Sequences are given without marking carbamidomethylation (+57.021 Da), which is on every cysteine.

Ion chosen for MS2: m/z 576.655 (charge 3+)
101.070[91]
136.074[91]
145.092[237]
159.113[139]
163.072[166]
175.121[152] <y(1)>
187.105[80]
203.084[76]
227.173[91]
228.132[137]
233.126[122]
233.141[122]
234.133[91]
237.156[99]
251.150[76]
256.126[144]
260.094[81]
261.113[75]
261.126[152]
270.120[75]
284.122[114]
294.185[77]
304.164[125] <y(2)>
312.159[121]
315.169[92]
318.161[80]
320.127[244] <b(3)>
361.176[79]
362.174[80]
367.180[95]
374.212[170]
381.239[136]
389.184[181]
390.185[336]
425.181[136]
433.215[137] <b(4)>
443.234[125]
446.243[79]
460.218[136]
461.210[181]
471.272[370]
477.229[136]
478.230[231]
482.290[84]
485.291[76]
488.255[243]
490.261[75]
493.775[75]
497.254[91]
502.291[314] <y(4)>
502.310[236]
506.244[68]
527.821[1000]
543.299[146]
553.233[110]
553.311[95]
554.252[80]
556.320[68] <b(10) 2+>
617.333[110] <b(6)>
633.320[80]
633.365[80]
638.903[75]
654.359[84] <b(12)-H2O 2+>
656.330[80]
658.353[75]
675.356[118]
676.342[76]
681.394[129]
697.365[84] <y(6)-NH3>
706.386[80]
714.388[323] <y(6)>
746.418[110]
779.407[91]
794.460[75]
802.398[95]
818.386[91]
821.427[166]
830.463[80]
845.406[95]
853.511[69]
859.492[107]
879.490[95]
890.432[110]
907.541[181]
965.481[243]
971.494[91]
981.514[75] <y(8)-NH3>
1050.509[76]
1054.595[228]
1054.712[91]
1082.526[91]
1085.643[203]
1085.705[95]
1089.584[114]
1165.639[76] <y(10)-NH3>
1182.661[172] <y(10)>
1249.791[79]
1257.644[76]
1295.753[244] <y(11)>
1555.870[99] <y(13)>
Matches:
1) TAM[Oxidation]LLALQRPDVVER 99%
Modified residues: oxidation on M3; Chemical formula: C74H130N22O23S; Cleavages seen: 10 of 14; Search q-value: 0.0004; Neutral mass: 1726.943 Da

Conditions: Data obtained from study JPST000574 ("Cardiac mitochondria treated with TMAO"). Species of origin: Mus musculus. The study asks whether trimethylamine N-oxide (TMAO), elevated when brown adipose tissue fails in heart failure, impairs cardiac mitochondria. Cardiac mitochondrial fractions from wild-type mice infused with TMAO or PBS were separated by SDS-PAGE; each lane was cut into 7 gel sections and each section digested and injected in duplicate. Cardiac mitochondrial fractions; SDS-PAGE lanes cut into 7 sections, in-gel trypsin digestion; nano-LC (ChromeXP C18 chip, trap and elute, 40 min gradient) coupled to TripleTOF 5600+ via nano-ESI, duplicate injections. Cleaved with trypsin. Recorded on TripleTOF 5600.